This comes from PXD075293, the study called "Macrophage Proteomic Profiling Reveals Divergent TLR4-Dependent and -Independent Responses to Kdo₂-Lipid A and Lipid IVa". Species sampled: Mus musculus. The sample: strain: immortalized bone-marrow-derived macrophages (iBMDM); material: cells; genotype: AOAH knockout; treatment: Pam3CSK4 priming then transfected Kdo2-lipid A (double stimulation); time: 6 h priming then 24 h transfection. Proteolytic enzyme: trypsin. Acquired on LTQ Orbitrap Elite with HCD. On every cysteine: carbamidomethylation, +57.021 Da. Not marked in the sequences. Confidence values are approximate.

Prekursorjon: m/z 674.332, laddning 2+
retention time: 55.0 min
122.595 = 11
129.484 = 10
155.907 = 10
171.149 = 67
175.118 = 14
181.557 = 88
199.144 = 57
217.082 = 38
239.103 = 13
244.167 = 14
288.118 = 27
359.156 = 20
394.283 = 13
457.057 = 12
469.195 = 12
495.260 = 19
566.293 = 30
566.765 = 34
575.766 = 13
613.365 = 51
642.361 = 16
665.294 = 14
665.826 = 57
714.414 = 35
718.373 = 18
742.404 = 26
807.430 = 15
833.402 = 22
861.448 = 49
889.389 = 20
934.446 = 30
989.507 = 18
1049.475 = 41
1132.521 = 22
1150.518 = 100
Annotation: 665.826 is precursor-NH3²⁺, 613.365 is y5, 861.448 is y7, 217.082 is b2, 714.414 is y6, 566.293 is y10²⁺, 288.118 is b3, 359.156 is b4, 495.260 is y8²⁺, 989.507 is y8, 175.118 is y1
Peptide call: SEAAQM[+15.9949]TPEVLR
Reliability: 99%
Mods: oxidation on M6 | Chemical formula: C55H94N16O21S | Monoisotopic mass: 1346.6500 Da | Matched intensity: 35% | Bonds covered: 7 of 11 | Measured neutral mass: 1346.649 Da | Stretches of unproven order: S1-E2, P8-L11
Probable second peptide in the scan: VVTDTDETELAR, charge 2, m/z 674.83; its peaks: 199.144 is b2, 718.373 is y6, 833.402 is y7, 934.446 is y8, 1049.475 is y9, 1150.518 is y10